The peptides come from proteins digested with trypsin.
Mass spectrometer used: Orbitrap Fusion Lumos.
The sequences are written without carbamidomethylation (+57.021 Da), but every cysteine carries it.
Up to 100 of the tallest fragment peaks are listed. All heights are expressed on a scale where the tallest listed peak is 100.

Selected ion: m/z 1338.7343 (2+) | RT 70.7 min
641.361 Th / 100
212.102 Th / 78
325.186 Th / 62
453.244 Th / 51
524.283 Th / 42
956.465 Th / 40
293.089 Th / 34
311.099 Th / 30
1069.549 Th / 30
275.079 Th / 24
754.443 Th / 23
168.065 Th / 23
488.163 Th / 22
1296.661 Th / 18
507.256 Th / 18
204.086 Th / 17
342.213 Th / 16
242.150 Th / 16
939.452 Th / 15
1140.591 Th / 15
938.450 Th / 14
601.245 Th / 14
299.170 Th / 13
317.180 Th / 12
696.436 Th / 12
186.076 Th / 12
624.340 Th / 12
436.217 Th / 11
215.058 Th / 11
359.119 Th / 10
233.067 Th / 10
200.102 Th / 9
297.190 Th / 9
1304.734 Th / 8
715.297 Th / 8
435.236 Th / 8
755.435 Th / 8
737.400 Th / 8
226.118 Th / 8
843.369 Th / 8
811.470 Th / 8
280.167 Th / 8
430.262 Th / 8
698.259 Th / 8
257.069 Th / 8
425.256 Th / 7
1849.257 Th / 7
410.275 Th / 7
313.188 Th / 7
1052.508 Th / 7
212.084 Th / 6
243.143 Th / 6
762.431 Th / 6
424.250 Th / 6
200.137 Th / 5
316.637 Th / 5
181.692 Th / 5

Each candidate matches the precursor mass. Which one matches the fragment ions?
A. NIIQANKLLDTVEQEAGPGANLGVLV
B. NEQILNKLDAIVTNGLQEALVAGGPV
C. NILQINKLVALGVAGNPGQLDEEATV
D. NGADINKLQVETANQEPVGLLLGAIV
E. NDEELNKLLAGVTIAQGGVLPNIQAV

Pick E, NDEELNKLLAGVTIAQGGVLPNIQAV. Matched b and y fragment ions: 0 for A, 0 for B, 0 for C, 0 for D and 13 for E.

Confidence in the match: 0.99
Ions assigned:
641.361 y(6)
325.186 int(LPN)
453.244 int(PNIQ)
524.283 int(PNIQA)
956.465 b(8)
1069.549 b(9)
754.443 y(7)
488.163 b(4)
1296.661 b(12)
242.150 int(LAG)
939.452 b(8)-NH3
1140.591 b(10)
938.450 b(8)-H2O
601.245 b(5)
299.170 y(3)-H2O
317.180 y(3)
624.340 y(6)-NH3
359.119 b(3)
715.297 b(6)
843.369 b(7)
430.262 y(4)
698.259 b(6)-NH3
313.188 int(IAQ)
1052.508 b(9)-NH3